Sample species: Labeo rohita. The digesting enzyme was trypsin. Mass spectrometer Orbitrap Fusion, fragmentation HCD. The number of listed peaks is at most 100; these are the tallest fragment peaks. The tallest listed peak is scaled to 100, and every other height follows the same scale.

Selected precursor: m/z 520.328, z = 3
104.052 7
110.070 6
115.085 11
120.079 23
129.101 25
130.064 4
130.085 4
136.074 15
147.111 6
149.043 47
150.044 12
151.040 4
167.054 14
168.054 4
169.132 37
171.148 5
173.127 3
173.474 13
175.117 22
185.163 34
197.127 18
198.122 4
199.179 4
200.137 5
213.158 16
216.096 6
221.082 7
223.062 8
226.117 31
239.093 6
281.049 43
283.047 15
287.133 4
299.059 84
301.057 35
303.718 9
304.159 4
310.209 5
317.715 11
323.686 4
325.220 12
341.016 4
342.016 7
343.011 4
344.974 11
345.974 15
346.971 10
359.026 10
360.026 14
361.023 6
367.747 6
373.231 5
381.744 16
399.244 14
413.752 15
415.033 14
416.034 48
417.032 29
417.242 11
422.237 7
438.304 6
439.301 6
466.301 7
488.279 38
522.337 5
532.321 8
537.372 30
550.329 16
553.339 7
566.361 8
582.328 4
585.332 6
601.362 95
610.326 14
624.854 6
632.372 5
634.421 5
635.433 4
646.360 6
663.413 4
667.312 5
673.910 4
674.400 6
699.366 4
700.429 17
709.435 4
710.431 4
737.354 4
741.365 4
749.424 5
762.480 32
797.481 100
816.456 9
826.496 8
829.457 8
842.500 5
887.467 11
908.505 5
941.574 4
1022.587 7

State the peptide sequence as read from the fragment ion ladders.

The precursor is at m/z 520.328, its charge is 3+, and its neutral mass is 1557.962 Da.

y series read C-terminus first; origin at water plus a proton (19.018):
y1 175.117: +156.099 = R
y2 304.159: +129.042 = E
y3 417.242: +113.083 = L/I
y4 488.279: +71.037 = A
y5 601.362: +113.083 = L/I
y6 700.429: +99.067 = V
y7 797.481: +97.052 = P
y9 1022.587: +225.106 = a gap that fits P + Q (order open)
From the last y ion to the whole peptide (MH+): 536.38 = unidentified residues

Reading the b ions from the N-terminus, with a proton (1.007) as the start:
b2 213.158: +212.151 = a gap that fits L/I + V (order open)
b4 438.304: +225.146 = a gap that fits K + P (order open)
b5 537.372: +99.068 = V
b6 634.421: +97.049 = P
b7 762.480: +128.059 = Q

Putting the steps together: <gap 212.151><gap 225.146>VPQPVLALER. This is not a full sequence. Any L could be I.

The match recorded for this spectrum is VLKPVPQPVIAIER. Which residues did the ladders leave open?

212.151 Da is VL, whose residues add up to 212.152.
225.146 Da is KP, whose residues add up to 225.148.
Peptide mass: 1557.961 Da (calculated).

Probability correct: 0.99
Labelled peaks: {"175.117": "y1", "185.163": "a2", "213.158": "b2", "287.133": "y2-NH3", "304.159": "y2", "310.209": "int. PVI", "317.715": "b6(2+)", "325.220": "int. KPV", "373.231": "b7-NH3(2+)", "381.744": "b7(2+)", "399.244": "y7(2+)", "417.242": "y3", "422.237": "int. PVPQ", "438.304": "b4", "488.279": "y4", "537.372": "b5", "601.362": "y5", "634.421": "b6", "673.910": "y12(2+)", "700.429": "y6", "762.480": "b7", "797.481": "y7", "842.500": "b8-NH3", "908.505": "y8-NH3", "941.574": "b9-NH3", "1022.587": "y9"}